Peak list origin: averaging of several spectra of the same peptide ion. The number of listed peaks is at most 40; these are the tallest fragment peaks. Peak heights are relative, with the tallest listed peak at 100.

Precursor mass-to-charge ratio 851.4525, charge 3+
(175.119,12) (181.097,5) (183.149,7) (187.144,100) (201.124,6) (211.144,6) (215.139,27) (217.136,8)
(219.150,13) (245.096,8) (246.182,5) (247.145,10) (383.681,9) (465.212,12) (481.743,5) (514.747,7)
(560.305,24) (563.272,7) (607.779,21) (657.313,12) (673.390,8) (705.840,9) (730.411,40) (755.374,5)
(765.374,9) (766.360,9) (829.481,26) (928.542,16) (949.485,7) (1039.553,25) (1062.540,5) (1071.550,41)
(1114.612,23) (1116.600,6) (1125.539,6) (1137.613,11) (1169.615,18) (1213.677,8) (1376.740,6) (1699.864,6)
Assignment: TIPVPM(ox)VVGHEYVGEVVGIGQEVK 99%
PTMs: oxidation on M6
Calculated monoisotopic mass: 2551.3356 Da
Explained intensity: 70%
Backbone bonds with an ion: 12 of 23
Source protein: L-threonine 3-dehydrogenase (tdh, P07913)
Residues: 54-77
Organism: Escherichia coli
Identified fragments: 183.149 is internal IP-CO; 187.144 is a2; 211.144 is internal IP; 215.139 is b2; 245.096 is internal PM(ox); 246.182 is y2; 560.305 is y5; 673.390 is y6; 730.411 is y7; 829.481 is y8; 928.542 is y9; 1039.553 is y20-CH4SO²⁺; 1062.540 is y20-H2O²⁺; 1071.550 is y20²⁺; 1114.612 is y11; 1137.613 is y22-CH4SO²⁺; 1169.615 is y22²⁺; 1213.677 is y12; 1376.740 is y13; 1699.864 is y16

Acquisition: This sample is of Escherichia coli origin. The fragmentation method was HCD.